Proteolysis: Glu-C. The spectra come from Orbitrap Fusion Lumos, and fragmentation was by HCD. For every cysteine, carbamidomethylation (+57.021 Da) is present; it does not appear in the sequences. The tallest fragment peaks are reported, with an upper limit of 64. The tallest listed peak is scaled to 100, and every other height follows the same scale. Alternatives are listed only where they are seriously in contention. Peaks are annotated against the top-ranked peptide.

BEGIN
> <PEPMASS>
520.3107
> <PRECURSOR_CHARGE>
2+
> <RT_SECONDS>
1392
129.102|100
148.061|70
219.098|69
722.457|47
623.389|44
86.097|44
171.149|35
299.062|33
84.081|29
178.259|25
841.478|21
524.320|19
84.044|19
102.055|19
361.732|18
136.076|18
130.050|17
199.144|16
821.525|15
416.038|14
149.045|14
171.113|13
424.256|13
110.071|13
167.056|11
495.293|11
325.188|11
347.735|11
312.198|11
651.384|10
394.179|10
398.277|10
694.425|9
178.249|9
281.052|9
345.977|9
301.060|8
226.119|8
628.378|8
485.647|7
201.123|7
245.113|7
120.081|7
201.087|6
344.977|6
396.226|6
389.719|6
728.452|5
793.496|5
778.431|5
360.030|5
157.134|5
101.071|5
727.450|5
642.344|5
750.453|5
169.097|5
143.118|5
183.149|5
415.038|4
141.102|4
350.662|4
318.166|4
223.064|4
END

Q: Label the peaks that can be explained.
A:
ion	m/z
y1	148.061
y2	219.098
y3	318.166
y6	642.344
y8	841.478
b2	199.144
b4	398.277
b6	623.389
b6^2	312.198
b7	722.457
b7^2	361.732
b8	821.525
y1-18	130.050
y2-18	201.087
a2	171.149
internal PQV	325.188
internal APQV	396.226
internal PQVV	424.256
internal PQVVA	495.293
immonium E-18	84.044
immonium K-17	84.081
immonium Q	101.071
immonium E	102.055

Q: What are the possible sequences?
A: {"VVKAPQVVAE": "high, 99%"}

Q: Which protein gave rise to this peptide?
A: H/ACA ribonucleoprotein complex subunit DKC1 (DKC1, O60832), residues 431 to 440.

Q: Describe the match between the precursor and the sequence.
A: The calculated value is m/z 520.3109, and the resulting error is -0.5 ppm.